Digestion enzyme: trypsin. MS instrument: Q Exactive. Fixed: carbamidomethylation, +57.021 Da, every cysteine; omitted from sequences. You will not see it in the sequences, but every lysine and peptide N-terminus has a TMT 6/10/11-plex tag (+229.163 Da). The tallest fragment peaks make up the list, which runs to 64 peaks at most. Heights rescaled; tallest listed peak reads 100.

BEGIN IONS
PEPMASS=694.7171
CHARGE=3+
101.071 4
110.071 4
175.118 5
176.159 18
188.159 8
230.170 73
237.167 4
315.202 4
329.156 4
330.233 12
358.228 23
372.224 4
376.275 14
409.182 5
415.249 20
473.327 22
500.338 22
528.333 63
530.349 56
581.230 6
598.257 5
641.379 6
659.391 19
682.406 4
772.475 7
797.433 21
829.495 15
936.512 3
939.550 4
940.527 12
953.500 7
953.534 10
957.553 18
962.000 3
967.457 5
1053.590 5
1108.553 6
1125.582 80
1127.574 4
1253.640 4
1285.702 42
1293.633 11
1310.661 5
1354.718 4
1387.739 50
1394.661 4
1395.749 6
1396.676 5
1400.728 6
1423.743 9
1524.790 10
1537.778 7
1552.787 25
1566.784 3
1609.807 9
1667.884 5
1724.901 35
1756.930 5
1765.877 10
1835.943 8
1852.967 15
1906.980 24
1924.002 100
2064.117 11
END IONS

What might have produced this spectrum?
1. QGLPGDRGDQGLEGPK	99%

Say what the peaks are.
101.071: Imm-Q; 230.170: tag ion; 237.167: y(2)++; 329.156: int. GDR; 330.233: a(1); 358.228: b(1); 376.275: y(1); 415.249: b(2); 473.327: y(2); 500.338: a(3); 528.333: b(3); 530.349: y(3); 598.257: int. PGDRGD; 641.379: y(4)-H2O; 659.391: y(4); 682.406: b(5); 772.475: y(5); 797.433: b(6); 829.495: y(6); 936.512: b(7)-NH3; 939.550: y(7)-H2O; 940.527: y(7)-NH3; 953.534: b(7); 957.553: y(7); 1108.553: b(9)-NH3; 1125.582: b(9); 1253.640: b(10); 1285.702: y(10); 1293.633: b(11)-NH3; 1310.661: b(11); 1395.749: a(12); 1400.728: y(11); 1423.743: b(12); 1524.790: a(13); 1537.778: y(13)-NH3; 1552.787: b(13); 1609.807: b(14); 1667.884: y(14); 1724.901: y(15)